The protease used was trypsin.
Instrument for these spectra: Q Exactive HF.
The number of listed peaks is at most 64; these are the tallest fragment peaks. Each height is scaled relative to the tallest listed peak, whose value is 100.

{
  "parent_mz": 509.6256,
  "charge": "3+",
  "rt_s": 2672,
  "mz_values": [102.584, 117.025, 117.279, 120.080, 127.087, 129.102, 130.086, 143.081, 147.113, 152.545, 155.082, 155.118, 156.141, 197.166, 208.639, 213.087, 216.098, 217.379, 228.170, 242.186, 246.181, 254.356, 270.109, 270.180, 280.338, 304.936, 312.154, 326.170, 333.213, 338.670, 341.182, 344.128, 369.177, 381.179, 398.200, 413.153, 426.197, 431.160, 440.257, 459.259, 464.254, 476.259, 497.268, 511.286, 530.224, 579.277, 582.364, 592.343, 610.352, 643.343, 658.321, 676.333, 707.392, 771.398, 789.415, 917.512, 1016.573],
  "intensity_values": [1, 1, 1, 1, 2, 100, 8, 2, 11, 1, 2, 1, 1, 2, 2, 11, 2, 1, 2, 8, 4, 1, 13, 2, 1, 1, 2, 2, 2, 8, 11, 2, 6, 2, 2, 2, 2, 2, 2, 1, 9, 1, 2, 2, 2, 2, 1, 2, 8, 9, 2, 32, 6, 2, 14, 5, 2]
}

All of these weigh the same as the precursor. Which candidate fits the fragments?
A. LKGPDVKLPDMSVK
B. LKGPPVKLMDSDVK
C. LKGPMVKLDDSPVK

A; LKGPDVKLPDMSVK. Matches among the b and y ions: 16 for A, 5 for B and 5 for C.

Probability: 0.99
Assignments: 147.11 = y1, 246.18 = y2, 333.21 = y3, 464.25 = y4, 579.28 = y5, 676.33 = y6, 338.67 = y6²⁺, 789.42 = y7, 917.51 = y8, 459.26 = y8²⁺, 1016.57 = y9, 643.34 = y12²⁺, 707.39 = y13²⁺, 242.19 = b2, 511.29 = b5, 610.35 = b6, 129.10 = y1-H2O, 130.09 = y1-NH3, 228.17 = y2-H2O, 658.32 = y6-H2O, 592.34 = b6-H2O, 582.36 = a6, 127.09 = internal GP-CO, 155.08 = internal GP, 213.09 = internal PD, 270.11 = internal GPD, 312.15 = internal PDV, 326.17 = internal LPD, 344.13 = internal PDM, 369.18 = internal GPDV, 398.20 = internal KGPD, 431.16 = internal PDMS, 530.22 = internal PDMSV